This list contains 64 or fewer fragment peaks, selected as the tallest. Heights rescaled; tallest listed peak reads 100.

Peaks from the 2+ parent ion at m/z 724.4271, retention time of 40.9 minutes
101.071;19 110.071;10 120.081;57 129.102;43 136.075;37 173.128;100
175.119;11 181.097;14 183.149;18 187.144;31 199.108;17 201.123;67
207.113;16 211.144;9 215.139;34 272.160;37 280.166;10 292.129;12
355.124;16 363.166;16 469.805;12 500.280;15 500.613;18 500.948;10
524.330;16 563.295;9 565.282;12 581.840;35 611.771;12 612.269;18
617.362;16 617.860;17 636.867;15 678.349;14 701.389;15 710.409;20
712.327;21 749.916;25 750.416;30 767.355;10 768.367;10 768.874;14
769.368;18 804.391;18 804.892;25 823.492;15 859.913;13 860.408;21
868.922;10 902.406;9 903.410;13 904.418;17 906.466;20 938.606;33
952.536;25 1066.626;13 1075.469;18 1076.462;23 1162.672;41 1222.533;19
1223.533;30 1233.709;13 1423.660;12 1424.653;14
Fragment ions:
175.119	y1 +R
524.330	y4 +HVL
710.409	y5 +W
823.492	y6 +L
952.536	y7 +E
1162.672	y9 +PI
581.840	y9++
1233.709	y10 +A
617.362	y10++
215.139	b2 +TL
187.144	a2
110.071	H immonium
617.860	y10++ isotope
Potential peptides:
* TLAPIELWHVLR (0.99)
Mods: none | Theoretical neutral mass: 1446.8347 Da | Mass error: +3.4 ppm | Cleavages seen: 7 of 11 | Residues the ladder does not order: T1-L2, P4-I5, H9-L11

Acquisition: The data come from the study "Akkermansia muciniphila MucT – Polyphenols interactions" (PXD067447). Sample source (organism): Akkermansia muciniphila ATCC BAA-835. Sample conditions: strain: MucT (ATCC BAA-835); material: cells; medium: basal medium; treatment: vehicle control; time: 21 h. Proteins were digested with trypsin. The mass spectrometer used was Orbitrap Exploris 480, with HCD as the fragmentation method.